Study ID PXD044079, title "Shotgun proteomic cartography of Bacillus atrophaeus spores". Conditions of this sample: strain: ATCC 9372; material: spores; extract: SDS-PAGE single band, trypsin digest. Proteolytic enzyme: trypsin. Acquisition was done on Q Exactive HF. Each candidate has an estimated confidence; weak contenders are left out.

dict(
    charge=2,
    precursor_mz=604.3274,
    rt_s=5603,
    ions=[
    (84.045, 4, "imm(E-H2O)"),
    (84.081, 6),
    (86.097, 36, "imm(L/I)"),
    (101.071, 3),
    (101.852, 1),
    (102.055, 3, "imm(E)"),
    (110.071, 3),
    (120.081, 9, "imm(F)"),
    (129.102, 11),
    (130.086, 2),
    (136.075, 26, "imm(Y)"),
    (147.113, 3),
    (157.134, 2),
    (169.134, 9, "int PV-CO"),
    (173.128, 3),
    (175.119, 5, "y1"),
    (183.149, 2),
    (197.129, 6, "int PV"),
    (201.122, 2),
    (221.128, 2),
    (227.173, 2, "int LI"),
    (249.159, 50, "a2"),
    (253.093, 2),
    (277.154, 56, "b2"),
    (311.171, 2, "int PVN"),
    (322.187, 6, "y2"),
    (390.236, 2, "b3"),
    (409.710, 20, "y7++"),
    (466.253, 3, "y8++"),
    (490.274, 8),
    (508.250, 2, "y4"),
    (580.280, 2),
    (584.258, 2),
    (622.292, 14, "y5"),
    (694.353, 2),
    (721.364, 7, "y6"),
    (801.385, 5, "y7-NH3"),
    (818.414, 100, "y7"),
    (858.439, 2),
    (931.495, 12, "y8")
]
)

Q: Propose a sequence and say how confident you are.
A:
* YLIPVNGEFR, probability 0.99

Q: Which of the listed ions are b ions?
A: b2 and b3.